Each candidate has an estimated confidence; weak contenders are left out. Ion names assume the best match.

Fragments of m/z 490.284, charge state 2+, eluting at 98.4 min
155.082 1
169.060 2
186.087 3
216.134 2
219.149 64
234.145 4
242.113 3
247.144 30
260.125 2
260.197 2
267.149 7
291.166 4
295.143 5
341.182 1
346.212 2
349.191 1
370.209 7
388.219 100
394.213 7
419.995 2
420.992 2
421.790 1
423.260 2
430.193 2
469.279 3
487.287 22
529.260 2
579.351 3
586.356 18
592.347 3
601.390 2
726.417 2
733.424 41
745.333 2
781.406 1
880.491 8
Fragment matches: 155.082 (int(PG)) | 216.134 (y2-H2O) | 219.149 (a2) | 234.145 (y2) | 242.113 (int(PGS)) | 247.144 (b2) | 267.149 (int(FF-CO)) | 291.166 (y3) | 295.143 (int(FF)) | 341.182 (int(VPGS)) | 346.212 (int(FVV)) | 370.209 (y4-H2O) | 388.219 (y4) | 394.213 (b3) | 469.279 (y5-H2O) | 487.287 (y5) | 586.356 (y6) | 592.347 (b5) | 733.424 (y7) | 880.491 (y8)
Proposed peptide: VFFVVPGSK 99%
Molecular formula: C49H74N10O11
Share of listed intensity explained: 92%
Cleavages seen: 7 of 8
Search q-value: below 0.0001
Protein match: Thioredoxin reductase (trxB, O66790)
Residues: 179-187
Taxon: Aquifex aeolicus

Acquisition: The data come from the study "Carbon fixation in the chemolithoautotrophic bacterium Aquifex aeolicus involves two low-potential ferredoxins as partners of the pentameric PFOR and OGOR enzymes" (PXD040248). The origin of the sample is Aquifex aeolicus. Conditions of this sample: strain: VF5; material: cells; medium: SME mineral medium with H2/CO2 and thiosulfate; time: late exponential phase; extract: soluble fraction. Digested with trypsin. Instrument and fragmentation method: Q Exactive, HCD.